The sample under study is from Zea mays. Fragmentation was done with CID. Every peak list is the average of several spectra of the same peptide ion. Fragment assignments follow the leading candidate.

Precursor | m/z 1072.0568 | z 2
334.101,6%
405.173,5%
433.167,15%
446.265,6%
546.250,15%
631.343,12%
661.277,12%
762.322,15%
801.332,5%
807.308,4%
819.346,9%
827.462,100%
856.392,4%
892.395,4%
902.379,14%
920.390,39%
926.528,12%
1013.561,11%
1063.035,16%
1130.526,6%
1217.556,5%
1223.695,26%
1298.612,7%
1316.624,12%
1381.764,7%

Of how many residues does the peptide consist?
The peptide is 22 residues long.

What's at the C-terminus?
Arginine, R.

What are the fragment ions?
446.27	y4+
631.34	y7+ +GGA
827.46	y9+ +PV
926.53	y10+ +V
1013.56	y11+ +S
1223.70	y13+ +PL
1381.76	y15+ +GT
334.10	b3+ +GM[Oxidation]E
433.17	b4+ +V
546.25	b5+ +I
661.28	b6+ +D
762.32	b7+ +T
819.35	b8+ +G
920.39	b9+ +T
1130.53	b11+ +PL
1217.56	b12+ +S
1316.62	b13+ +V
801.33	b8-H2O+
856.39	b9-CH4SO+
902.38	b9-H2O+
1298.61	b13-H2O+
405.17	a4+
892.40	a9+
1063.04	precursor-H2O++

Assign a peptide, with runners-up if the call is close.
GM[Oxidation]EVIDTGTPLSVPVGGATLGR [confident, 99%]

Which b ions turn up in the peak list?
b3, b4, b5, b6, b7, b8, b9, b11, b12 and b13.

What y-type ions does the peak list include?
y4, y7, y9, y10, y11, y13 and y15.

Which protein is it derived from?
ATP synthase subunit beta, chloroplastic (atpB, P00827), residues 88 to 109.

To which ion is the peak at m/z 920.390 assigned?
You are looking at b9+ at m/z 920.390, which corresponds to the first 9 residues (GMEVIDTGT), charge 1+.